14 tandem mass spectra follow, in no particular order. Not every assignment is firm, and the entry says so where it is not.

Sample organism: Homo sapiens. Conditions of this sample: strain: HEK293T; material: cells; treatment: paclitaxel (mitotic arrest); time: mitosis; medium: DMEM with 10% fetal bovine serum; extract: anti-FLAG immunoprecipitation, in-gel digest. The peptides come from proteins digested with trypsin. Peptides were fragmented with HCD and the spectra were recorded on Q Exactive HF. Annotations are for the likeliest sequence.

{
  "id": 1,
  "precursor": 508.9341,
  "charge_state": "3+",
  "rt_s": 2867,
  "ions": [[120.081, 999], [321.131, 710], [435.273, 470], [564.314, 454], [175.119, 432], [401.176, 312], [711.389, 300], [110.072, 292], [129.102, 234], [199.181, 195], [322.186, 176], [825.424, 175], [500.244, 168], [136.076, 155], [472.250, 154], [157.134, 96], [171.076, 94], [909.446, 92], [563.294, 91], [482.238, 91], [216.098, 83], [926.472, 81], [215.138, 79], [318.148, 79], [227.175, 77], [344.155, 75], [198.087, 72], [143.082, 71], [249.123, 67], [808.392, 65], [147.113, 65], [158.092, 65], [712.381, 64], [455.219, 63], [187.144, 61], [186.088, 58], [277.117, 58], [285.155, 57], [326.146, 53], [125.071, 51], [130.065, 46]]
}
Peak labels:
120.081: immonium F
158.092: y1-17
175.119: y1
186.088: internal QG
198.087: b2-18
216.098: b2
249.123: internal FE-28
277.117: internal FE
285.155: internal QGV
322.186: y2
326.146: b3-18
344.155: b3
401.176: b4
435.273: y3
455.219: y7-17^2
472.250: a5
482.238: b5-18
500.244: b5
564.314: y4
711.389: y5
808.392: y6-17
825.424: y6
909.446: y7-17
926.472: y7
ID: (cam)-GTQGVVTNFEIFR
How sure: 0.70

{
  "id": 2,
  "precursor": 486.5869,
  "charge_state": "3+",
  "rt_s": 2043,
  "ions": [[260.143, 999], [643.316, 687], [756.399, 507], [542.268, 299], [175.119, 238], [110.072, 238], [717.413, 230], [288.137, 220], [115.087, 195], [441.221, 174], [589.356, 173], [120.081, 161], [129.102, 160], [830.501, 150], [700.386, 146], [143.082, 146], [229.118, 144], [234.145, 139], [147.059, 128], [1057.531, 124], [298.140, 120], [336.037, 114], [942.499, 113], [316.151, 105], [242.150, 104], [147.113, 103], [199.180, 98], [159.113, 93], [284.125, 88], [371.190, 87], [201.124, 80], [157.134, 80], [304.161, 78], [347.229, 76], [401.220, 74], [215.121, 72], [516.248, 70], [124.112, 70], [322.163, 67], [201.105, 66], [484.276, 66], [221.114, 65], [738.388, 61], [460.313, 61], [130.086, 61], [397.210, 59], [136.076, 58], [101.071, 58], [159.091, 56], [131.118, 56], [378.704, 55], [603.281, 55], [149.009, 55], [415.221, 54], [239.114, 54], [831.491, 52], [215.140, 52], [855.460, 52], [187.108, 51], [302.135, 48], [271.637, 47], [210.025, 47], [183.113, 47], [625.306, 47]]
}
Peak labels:
110.072: immonium H
147.059: a1
159.113: internal SV-28
175.119: y1
187.108: internal SV
201.124: internal LD-28
215.140: internal LT
221.114: y3^2
229.118: internal LD
239.114: internal TH
260.143: a2
271.637: y4^2
284.125: internal DSV-18
288.137: b2
298.140: internal LDS-18
302.135: internal DSV
304.161: y2
316.151: internal LDS
322.163: y5^2
378.704: y6^2
401.220: b3
415.221: internal LDSV
441.221: y3
516.248: b4
542.268: y4
603.281: b5
625.306: y5-18
643.316: y5
738.388: y6-18
756.399: y6
855.460: y7
942.499: y8
1057.531: y9
ID: (carb)-MLLDSVLTTHER
How sure: 0.85
Backbone bonds with an ion: 10 of 11
Protein match: Large ribosomal subunit protein mL48 (MRPL48, Q96GC5)

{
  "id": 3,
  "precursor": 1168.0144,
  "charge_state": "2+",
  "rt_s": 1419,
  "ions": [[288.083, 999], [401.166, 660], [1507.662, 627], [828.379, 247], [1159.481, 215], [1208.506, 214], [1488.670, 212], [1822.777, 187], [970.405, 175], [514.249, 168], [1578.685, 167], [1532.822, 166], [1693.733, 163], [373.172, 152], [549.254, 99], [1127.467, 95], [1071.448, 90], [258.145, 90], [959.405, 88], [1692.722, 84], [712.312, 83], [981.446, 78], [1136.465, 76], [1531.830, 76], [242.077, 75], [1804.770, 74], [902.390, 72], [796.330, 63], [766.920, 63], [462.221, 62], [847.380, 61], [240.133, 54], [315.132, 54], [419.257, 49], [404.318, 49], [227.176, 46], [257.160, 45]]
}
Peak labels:
227.176: internal II
258.145: y2-18
288.083: b2
315.132: internal ENA
373.172: a3
401.166: b3
462.221: y4
514.249: b4
549.254: y5
712.312: y6
828.379: b7
902.390: y16-18^2
959.405: y17-17^2
970.405: y8
1071.448: y9
1159.481: precursor-17^2
1208.506: y10
1507.662: y13
1578.685: y14
1692.722: y15
1693.733: y15 M+1
1804.770: y16-17
ID: (cam)-DDIIENAPTTHTEEYSGEEK
How sure: 0.65

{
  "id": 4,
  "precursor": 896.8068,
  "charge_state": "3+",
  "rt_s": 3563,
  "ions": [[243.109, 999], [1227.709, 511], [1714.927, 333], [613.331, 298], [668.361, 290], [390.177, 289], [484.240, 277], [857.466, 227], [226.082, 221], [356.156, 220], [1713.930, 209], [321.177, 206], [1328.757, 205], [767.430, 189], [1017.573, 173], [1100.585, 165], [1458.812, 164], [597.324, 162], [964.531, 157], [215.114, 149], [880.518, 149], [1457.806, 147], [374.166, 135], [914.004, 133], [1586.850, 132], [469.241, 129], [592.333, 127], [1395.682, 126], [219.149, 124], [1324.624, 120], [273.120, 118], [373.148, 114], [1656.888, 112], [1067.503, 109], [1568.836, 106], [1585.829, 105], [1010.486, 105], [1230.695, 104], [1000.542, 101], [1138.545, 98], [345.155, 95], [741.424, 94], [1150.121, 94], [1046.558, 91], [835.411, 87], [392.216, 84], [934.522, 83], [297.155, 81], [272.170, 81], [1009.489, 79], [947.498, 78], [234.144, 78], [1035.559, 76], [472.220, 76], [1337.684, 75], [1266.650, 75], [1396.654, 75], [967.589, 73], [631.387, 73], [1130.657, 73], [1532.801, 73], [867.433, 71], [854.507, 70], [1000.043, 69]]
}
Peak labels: no assignments
ID: unknown

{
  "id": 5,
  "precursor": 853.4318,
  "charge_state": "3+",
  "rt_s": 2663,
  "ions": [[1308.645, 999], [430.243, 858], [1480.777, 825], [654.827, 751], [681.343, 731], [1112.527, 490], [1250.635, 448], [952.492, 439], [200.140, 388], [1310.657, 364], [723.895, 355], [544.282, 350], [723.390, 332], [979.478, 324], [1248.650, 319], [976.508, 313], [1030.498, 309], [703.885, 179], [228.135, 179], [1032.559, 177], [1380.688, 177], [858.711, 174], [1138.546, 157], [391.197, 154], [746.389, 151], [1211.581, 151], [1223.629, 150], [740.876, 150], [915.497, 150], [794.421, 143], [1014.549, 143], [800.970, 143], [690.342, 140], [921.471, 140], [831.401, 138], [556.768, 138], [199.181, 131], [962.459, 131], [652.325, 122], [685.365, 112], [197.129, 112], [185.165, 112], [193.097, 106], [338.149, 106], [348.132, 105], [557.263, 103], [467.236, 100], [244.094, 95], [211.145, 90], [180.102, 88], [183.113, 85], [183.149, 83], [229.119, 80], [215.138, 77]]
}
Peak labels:
197.129: internal PV
211.145: b2-17
430.243: y4
544.282: y5
556.768: y10^2
654.827: y12^2
681.343: y6
690.342: y13^2
740.876: y14^2
794.421: y7
952.492: y9
962.459: b7-17
979.478: b7
1112.527: y10
1211.581: y11
1250.635: b10
1308.645: y12
ID: KVWYEW(ox)AVTAPVC(cam)SAIHNPTGR
How sure: 0.35
Next best: KVW(ox)YEWAVTAPVC(cam)SAIHNPTGR [0.35]
The peaks do not settle the modification site.

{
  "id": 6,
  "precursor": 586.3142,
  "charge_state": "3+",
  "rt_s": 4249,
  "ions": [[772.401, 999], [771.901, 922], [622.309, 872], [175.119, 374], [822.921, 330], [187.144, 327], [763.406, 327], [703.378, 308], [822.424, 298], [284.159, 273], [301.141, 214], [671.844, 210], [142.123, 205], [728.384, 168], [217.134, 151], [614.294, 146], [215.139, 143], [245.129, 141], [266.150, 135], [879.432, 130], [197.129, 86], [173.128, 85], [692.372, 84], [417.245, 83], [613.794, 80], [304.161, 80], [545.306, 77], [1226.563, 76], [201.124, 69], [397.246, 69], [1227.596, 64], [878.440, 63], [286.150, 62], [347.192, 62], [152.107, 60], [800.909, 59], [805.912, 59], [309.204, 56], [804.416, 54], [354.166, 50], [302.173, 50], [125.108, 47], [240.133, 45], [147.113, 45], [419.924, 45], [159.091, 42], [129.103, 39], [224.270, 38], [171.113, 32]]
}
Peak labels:
173.128: internal SL-28
175.119: y1
187.144: a2
197.129: b2-18
201.124: internal SL
215.139: b2
217.134: internal PF-28
245.129: internal PF
284.159: b3-18
286.150: y2-18
302.173: b3
304.161: y2
397.246: b4-18
417.245: y3
545.306: y4
613.794: y10-17^2
622.309: y10^2
671.844: y11^2
692.372: y5
728.384: y12^2
763.406: y6
771.901: y13^2
772.401: y13^2 M+1
822.424: y14^2
822.921: y14^2 M+1
ID: LTSLVPFVDAFQLER with a sodium ion in place of a proton (+21.982 Da) (unlocalised)
How sure: 0.90
Protein match: Eukaryotic translation initiation factor 3 subunit A (EIF3A, Q14152)

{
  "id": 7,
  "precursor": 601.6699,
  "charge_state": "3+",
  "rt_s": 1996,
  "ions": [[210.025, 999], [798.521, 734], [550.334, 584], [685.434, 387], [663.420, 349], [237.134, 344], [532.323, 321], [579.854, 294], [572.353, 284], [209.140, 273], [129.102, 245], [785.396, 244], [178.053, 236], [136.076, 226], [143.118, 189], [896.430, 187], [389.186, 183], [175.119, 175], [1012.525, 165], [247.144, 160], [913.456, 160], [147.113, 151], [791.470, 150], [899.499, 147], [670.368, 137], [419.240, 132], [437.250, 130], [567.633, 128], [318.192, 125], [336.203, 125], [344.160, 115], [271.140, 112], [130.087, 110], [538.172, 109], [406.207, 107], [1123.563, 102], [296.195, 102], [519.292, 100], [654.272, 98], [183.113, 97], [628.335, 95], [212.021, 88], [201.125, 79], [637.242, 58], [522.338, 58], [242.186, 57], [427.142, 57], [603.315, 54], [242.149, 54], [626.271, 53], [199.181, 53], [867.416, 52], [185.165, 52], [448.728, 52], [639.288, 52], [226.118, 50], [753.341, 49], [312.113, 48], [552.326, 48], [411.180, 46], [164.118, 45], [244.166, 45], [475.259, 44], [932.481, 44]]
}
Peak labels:
129.102: y1-18
130.087: y1-17
147.113: y1
209.140: a2
237.134: b2
242.186: y2-18
318.192: b3-18
336.203: b3
411.180: internal C(pam)HV
419.240: b4-18
427.142: internal DC(pam)H
437.250: b4
522.338: a5
532.323: b5-18
550.334: b5
663.420: b6
670.368: y5
785.396: y6
791.470: b7
896.430: y7-17
913.456: y7
1012.525: y8
1123.563: y9-17
ID: HVVTLLQVQDC(pam)HVLK
How sure: 0.70

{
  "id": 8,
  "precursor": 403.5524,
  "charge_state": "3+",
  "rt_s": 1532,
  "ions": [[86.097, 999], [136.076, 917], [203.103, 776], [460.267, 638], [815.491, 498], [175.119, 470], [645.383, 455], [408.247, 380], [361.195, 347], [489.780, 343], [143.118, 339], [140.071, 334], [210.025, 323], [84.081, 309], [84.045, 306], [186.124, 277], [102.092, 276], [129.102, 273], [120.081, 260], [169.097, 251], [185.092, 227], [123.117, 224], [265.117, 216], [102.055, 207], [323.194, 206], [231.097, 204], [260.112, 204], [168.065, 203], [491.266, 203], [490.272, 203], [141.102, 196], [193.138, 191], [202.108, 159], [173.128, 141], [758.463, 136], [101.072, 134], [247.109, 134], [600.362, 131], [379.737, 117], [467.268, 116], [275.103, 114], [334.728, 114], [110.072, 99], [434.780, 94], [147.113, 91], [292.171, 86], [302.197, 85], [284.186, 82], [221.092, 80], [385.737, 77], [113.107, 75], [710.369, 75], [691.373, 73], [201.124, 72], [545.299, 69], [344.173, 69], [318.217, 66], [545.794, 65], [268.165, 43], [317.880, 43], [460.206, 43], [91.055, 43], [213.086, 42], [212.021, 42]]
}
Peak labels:
84.045: immonium E-18
86.097: immonium L/I
102.055: immonium E
136.076: immonium Y
175.119: y1
203.103: a2
213.086: b2-18
221.092: internal YG
231.097: b2
323.194: y4^2
344.173: y2-17
361.195: y2
379.737: y5^2
408.247: y6^2
460.267: y3
489.780: y7^2
545.299: y8-18^2
645.383: y4
758.463: y5
815.491: y6
ID: TEYGLK(cam)VWR
How sure: 0.90
Backbone bonds with an ion: 7 of 8
Protein match: Large ribosomal subunit protein uL3m (MRPL3, P09001)

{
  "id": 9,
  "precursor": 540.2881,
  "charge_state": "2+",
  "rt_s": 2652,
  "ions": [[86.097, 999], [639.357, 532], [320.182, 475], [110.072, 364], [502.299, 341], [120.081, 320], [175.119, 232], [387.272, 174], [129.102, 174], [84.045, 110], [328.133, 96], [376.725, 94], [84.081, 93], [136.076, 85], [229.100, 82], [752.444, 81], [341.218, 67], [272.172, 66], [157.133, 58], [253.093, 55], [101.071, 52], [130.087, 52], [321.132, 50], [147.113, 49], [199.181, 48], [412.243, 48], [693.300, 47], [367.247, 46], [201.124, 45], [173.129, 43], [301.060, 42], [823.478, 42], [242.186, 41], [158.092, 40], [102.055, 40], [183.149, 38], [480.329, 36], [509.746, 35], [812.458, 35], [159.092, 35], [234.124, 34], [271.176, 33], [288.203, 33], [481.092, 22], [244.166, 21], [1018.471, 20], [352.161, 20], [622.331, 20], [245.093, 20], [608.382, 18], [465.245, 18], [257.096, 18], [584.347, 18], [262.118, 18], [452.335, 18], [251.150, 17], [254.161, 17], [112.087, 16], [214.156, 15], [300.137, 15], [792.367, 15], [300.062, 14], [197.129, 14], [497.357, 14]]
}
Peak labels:
86.097: immonium L/I
110.072: immonium H
112.087: immonium R-17
158.092: y1-17
175.119: y1
229.100: a2
251.150: internal IH
253.093: internal HD
257.096: b2
271.176: y2-17
288.203: y2
300.137: a3
320.182: y5^2
328.133: b3
352.161: internal HDV
376.725: y6^2
387.272: y3
412.243: y7^2
465.245: internal IHDV
502.299: y4
622.331: y5-17
639.357: y5
693.300: b6
752.444: y6
792.367: b7
823.478: y7
ID: C(pyrocam)LAIHDVIR
How sure: 0.75

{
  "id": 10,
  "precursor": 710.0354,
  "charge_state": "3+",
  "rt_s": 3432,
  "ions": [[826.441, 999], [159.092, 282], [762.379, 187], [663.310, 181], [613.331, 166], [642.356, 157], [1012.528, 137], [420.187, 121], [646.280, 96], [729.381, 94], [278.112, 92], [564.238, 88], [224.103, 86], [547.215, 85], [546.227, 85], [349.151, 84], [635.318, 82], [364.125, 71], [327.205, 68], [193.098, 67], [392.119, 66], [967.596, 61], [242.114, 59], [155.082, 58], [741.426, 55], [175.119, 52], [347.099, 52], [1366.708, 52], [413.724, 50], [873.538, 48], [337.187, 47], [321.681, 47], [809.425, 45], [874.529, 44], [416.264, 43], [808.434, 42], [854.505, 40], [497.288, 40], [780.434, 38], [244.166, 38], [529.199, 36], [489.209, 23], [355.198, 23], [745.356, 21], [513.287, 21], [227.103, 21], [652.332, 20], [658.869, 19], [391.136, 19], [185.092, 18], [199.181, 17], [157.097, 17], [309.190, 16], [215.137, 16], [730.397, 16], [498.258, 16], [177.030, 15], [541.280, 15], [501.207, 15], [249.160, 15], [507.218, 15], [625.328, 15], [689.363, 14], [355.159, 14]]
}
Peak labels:
155.082: internal PG
157.097: internal GV
159.092: immonium W
175.119: y1
185.092: internal PS
193.098: a1
224.103: internal PGS-18
227.103: internal PE
242.114: internal PGS
278.112: b2
321.681: y5^2
349.151: b3
355.159: internal PEQ
355.198: internal PGSL
413.724: y7^2
416.264: y3
420.187: b4
489.209: b5-18
507.218: b5
541.280: internal PGSLW
546.227: b6-18
564.238: b6
625.328: y5-17
635.318: a7
642.356: y5
652.332: internal PSPEQL
663.310: b7
729.381: y6
762.379: b8
808.434: y7-18
826.441: y7
1012.528: y8
1366.708: y12
ID: (cam)-YGAASGVVPGSLWPSPEQLR
How sure: 0.70

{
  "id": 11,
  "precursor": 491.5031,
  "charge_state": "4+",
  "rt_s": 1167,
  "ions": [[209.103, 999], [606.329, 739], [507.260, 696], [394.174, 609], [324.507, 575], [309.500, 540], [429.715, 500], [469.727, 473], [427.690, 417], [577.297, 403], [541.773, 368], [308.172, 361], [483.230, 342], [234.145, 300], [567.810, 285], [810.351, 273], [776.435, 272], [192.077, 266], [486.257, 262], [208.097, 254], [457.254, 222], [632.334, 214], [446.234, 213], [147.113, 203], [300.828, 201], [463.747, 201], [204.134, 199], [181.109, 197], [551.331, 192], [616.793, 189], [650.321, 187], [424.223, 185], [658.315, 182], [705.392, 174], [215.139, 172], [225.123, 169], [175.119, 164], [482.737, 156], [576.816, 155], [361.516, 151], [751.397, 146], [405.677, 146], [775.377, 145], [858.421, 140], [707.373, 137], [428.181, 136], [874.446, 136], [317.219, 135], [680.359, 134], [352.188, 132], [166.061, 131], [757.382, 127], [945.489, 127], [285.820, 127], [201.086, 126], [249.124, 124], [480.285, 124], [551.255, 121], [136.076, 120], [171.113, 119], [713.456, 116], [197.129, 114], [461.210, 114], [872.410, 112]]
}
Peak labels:
147.113: y1
181.109: a2
209.103: b2
234.145: y2
308.172: b3
394.174: y3
507.260: y4
606.329: y5
705.392: y6
776.435: y7
ID: AHVSPH(cam)EMLQAVVLC(cam)SK
How sure: 0.35
Next best: AHVSPHEM(cam)LQAVVLC(cam)SK [0.30]; AHVSPHE(cam)MLQAVVLC(cam)SK [0.10]
The peaks do not settle the modification site.

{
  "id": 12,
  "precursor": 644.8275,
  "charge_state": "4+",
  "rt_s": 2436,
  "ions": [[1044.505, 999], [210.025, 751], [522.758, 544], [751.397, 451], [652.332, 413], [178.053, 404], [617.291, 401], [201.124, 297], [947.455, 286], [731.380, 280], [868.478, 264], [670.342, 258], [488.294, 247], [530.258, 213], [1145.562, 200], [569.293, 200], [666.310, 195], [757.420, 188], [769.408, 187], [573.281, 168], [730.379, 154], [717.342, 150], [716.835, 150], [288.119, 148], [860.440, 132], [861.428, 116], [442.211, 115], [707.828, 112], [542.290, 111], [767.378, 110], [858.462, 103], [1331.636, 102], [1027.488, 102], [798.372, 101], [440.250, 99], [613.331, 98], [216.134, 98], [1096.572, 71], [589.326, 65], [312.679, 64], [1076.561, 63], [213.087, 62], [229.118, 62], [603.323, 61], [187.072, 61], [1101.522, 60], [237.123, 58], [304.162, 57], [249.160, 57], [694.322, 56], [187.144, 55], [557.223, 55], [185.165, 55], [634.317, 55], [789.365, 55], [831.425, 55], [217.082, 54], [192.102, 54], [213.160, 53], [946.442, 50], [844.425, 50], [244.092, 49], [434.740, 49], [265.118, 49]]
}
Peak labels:
185.165: internal VL-28
187.072: internal GE
201.124: internal TV
213.160: internal VL
217.082: internal SE
237.123: internal YT-28
244.092: internal QD
265.118: internal YT
288.119: internal TGE
440.250: b4
488.294: y4
522.758: y9^2
557.223: internal PSEQD
569.293: b5
573.281: y10^2
603.323: y5
652.332: b6-18
666.310: y12^2
670.342: b6
707.828: y13-18^2
716.835: y13^2
717.342: y13^2 M+1
731.380: y6
751.397: b7-18
769.408: b7
789.365: y14-18^2
798.372: y14^2
868.478: b8
947.455: y8
1027.488: y9-17
1044.505: y9
1145.562: y10
ID: (cam)-APTIETVVLYTGETPSEQDQGKR
How sure: 0.65

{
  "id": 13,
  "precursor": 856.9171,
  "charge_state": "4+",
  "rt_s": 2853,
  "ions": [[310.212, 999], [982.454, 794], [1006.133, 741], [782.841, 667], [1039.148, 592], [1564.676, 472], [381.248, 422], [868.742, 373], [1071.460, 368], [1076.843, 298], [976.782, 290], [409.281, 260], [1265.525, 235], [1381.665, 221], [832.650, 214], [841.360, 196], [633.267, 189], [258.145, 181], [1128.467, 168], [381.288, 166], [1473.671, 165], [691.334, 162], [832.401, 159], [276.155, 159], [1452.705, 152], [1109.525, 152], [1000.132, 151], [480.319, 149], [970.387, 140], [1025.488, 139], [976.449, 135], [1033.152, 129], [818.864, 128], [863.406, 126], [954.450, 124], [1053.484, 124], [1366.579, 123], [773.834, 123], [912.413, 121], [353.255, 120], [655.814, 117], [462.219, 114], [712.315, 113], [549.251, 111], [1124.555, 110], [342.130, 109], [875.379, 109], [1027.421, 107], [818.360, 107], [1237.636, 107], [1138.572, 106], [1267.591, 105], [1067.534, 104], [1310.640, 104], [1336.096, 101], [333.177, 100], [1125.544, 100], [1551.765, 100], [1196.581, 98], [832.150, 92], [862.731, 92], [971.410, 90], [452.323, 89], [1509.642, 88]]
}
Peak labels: no assignments
ID: unidentified

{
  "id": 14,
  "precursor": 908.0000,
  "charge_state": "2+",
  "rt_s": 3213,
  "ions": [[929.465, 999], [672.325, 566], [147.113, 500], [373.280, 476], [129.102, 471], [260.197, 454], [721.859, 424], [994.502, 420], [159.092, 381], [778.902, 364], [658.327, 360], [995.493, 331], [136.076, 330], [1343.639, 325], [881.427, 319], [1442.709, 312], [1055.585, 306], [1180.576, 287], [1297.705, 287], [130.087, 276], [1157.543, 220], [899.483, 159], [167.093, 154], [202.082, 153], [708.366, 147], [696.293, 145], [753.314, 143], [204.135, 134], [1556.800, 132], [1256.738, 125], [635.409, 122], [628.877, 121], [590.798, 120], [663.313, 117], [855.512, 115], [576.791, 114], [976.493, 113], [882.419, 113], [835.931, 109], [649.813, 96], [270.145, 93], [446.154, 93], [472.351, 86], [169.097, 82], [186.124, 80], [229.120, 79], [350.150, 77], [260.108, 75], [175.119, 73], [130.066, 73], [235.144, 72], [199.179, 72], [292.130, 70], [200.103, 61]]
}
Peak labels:
129.102: y1-18
130.087: y1-17
136.076: immonium Y
147.113: y1
159.092: immonium W
202.082: b2
229.120: internal DL
260.197: y2
350.150: internal WY
373.280: y3
446.154: b4
472.351: y4
590.798: b9^2
628.877: y9^2
635.409: y5
663.313: b10-18^2
672.325: b10^2
721.859: b11^2
753.314: b6
881.427: b7
899.483: precursor-17^2
976.493: b8-18
994.502: b8
1180.576: b9
1256.738: y9
1343.639: b10
1442.709: b11
ID: SNEDLH(cam)KLWYVLLK
How sure: 0.45
Next best: SNEDLHK(cam)LWYVLLK [0.30]
The peaks do not settle the modification site.